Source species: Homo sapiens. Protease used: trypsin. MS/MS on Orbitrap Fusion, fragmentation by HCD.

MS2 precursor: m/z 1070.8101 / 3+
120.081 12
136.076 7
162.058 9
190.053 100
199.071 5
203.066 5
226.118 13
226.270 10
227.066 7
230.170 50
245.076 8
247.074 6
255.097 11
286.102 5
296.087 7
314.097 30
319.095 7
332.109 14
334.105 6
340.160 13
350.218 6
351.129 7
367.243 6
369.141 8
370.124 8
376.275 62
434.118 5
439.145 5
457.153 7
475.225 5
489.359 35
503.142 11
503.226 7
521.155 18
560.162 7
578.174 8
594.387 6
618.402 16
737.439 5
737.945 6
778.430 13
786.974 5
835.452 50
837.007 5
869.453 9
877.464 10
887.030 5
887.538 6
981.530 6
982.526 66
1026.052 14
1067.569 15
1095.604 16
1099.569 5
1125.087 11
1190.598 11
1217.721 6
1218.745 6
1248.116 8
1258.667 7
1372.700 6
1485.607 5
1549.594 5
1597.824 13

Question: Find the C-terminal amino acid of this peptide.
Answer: Lysine (K)

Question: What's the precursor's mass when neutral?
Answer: First m/z − 1.00728, then × 3: 3209.408 Da.

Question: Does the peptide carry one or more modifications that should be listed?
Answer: Yes. The peptide carries the following: acetylation on the N-terminus, oxidation on M1, oxidation on M9, carbamidomethylation on C21 and a TMT 6/10/11-plex tag on K24.

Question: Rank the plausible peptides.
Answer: [+42.0106]-M[+15.9949]EDSMDMDM[+15.9949]SPLRPQNYLFGC[+57.0215]ELK[+229.1629] (confidence 85%) / [+42.0106]-M[+15.9949]EDSMDM[+15.9949]DMSPLRPQNYLFGC[+57.0215]ELK[+229.1629] (confidence 10%) / [+42.0106]-M[+15.9949]EDSM[+15.9949]DMDMSPLRPQNYLFGC[+57.0215]ELK[+229.1629] (confidence 5%)

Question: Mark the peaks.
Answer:
120.081: imm F
136.076: imm Y
162.058: a1
190.053: b1
203.066: internal-DS
226.118: internal-PQ
227.066: internal-ED-H2O
230.170: tag ion
245.076: internal-ED
247.074: internal-MD
255.097: b2-CH4SO
314.097: internal-EDS-H2O
319.095: b2
332.109: internal-EDS
334.105: internal-DSM
340.160: internal-PQN
367.243: internal-PLR
370.124: b3-CH4SO
376.275: y1
434.118: b3
457.153: b4-CH4SO
489.359: y2
503.142: b4-H2O
503.226: internal-PQNY
521.155: b4
618.402: y3
778.430: y4
835.452: y5
877.464: y12^2+
982.526: y6
1026.052: y15^2+
1067.569: y16-CH4SO^2+
1095.604: y7
1099.569: y16^2+
1258.667: y8
1372.700: y9
1549.594: b13-CH4SO
1597.824: y11